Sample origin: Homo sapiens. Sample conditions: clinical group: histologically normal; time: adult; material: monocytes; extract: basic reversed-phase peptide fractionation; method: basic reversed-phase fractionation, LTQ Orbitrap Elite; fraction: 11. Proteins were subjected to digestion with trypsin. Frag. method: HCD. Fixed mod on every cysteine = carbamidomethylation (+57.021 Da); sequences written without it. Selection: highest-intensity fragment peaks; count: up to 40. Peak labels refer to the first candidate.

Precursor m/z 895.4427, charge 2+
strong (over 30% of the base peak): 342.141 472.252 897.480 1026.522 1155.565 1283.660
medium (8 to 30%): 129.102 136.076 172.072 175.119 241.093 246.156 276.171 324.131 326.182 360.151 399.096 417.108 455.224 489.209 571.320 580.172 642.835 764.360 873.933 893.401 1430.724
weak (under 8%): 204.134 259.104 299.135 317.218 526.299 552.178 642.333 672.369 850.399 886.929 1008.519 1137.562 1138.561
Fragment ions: y1 = 175.119 | y2 = 246.156 | y4 = 472.252 | y5 = 571.320 | y6 = 672.369 | y8 = 897.480 | y9 = 1026.522 | y10 = 1155.565 | y11 = 1283.660 | y11^2 = 642.333 | y12 = 1430.724 | b2 = 172.072 | b3 = 259.104 | b4 = 360.151 | b7 = 764.360 | b8 = 893.401 | y4-17 = 455.224 | y9-18 = 1008.519 | y10-18 = 1137.562 | b3-18 = 241.093 | b4-18 = 342.141 | b5-18 = 489.209 | parent-17^2 = 886.929 | internal FK = 276.171 | y11^2 M+1 = 642.835 | y10-18 M+1 = 1138.561
Sequence: [Carbamyl]-GASTFKEEPQTVPEAR - 99%
Formula: C76H120N22O28
Theoretical neutral mass: 1788.8642 Da
Mass error: +3.7 ppm
Bonds covered: 12 of 15
Protein's organism: Homo sapiens